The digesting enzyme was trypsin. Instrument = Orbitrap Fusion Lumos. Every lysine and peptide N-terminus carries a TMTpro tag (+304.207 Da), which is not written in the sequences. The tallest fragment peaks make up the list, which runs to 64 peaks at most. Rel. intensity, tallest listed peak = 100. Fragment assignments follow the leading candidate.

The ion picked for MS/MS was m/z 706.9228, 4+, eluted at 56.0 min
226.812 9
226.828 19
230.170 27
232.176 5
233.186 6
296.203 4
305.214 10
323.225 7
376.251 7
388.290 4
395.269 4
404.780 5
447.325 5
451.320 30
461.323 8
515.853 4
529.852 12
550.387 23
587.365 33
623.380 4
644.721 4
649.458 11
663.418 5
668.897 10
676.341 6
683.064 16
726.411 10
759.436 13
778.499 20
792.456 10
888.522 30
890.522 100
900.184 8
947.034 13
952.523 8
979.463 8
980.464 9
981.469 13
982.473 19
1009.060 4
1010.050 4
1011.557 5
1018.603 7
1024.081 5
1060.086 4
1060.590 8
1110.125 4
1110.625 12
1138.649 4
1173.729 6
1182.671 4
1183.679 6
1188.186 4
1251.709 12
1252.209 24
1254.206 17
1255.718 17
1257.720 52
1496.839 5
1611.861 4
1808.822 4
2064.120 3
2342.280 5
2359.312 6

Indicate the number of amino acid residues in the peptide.
The peptide has 13 residues.

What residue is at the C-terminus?
Lysine (K).

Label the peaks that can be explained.
| m/z | ion |
|---|---|
| 451.320 | y1 +K |
| 550.387 | y2 +V |
| 649.458 | y3 +V |
| 778.499 | y4 +E |
| 663.418 | y6^2+ +KD |
| 952.523 | y10^2+ |
| 1009.060 | y11^2+ +L |
| 376.251 | b1 +A |
| 404.780 | b2^2+ +K |
| 461.323 | b3^2+ +L |
| 529.852 | b4^2+ +H |
| 1173.729 | b5 +D |
| 587.365 | b5^2+ |
| 668.897 | b6^2+ +Y |
| 644.721 | b8^3+ +YK |
| 683.064 | b9^3+ +D |
| 759.436 | internal-YYK |
| 305.214 | whole tag |

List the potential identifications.
1. AKLHDYYKDEVVK: secure

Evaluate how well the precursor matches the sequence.
The m/z calculates to 706.9233, so the error is -0.7 ppm.

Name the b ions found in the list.
b1, b2, b3, b4, b5, b6, b8 and b9.

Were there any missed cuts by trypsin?
Number missed: 2, directly after K2 and K8.

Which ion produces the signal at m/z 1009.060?
m/z 1009.060: y11^2+, the last 11 residues (LHDYYKDEVVK), charge 2+.